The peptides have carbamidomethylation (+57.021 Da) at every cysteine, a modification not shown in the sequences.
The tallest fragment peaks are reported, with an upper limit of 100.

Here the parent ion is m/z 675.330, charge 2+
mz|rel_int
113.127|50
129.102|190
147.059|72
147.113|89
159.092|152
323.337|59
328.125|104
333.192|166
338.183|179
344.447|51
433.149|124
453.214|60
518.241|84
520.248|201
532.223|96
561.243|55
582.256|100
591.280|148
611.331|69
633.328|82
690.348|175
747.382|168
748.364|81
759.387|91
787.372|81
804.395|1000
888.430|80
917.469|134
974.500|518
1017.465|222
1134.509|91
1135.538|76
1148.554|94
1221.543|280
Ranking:
* KSCGQVVEEWK - confident, 99%
Mods: only the fixed ones | Calculated mass: 1348.6445 Da | Explained intensity: 48% | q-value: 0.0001 | Protein's organism: Rattus norvegicus | Measured neutral mass: 1348.645 Da
Annotated peaks:
- y1, 147.113
- y2, 333.192
- y4, 591.280
- y5, 690.348
- y7, 917.469
- y8, 974.500
- y9, 1134.509
- y10, 1221.543
- b5, 561.243
- b7, 759.387
- b8, 888.430
- b9, 1017.465
- y1-H2O, 129.102
- SCGQ internal, 433.149
- imm. W, 159.092

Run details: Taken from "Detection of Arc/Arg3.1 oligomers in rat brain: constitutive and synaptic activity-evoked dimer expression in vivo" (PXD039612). The specimen is from Rattus norvegicus. Digestion: trypsin. Spectra were recorded on Orbitrap Exploris 480 using HCD fragmentation.